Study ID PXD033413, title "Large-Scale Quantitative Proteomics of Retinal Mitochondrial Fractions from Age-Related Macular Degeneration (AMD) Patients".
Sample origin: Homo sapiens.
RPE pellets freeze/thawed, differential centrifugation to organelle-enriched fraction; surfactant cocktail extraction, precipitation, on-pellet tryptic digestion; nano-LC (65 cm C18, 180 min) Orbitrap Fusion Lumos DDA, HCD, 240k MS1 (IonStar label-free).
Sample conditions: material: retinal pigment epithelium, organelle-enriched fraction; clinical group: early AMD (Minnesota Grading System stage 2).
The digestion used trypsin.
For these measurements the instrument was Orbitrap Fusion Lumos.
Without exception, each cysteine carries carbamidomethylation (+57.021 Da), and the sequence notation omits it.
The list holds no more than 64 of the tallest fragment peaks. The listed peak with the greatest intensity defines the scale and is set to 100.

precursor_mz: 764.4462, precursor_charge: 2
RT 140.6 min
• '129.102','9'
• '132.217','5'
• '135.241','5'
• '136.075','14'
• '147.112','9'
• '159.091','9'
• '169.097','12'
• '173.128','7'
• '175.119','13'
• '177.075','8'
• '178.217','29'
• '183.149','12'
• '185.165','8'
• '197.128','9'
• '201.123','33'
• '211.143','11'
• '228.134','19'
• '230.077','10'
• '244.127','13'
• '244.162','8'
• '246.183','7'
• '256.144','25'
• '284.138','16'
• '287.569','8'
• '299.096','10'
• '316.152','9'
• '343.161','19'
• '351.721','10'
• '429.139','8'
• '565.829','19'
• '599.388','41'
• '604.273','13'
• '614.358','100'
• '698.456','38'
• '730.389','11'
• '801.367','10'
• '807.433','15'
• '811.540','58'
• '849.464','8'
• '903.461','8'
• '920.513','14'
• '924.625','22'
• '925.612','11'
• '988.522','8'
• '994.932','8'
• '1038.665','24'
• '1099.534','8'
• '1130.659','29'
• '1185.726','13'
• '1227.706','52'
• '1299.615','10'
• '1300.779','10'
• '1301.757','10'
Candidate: INDFNLIVPILTR - very high
Modified residues: none; Chemical formula: C71H118N18O19; Theoretical neutral mass: 1526.8821 Da; Precursor mass error: -2.8 ppm; Protein match: DnaJ homolog subfamily C member 28 (DNAJC28, Q9NX36); Species: Homo sapiens
Marked peaks: y7+ (811.54); y5+ (599.39); y6+ (698.46); y9+ (1038.67); y8+ (924.63); b2+ (228.13); b3+ (343.16); b5+ (604.27); y1+ (175.12); y10+ (1185.73)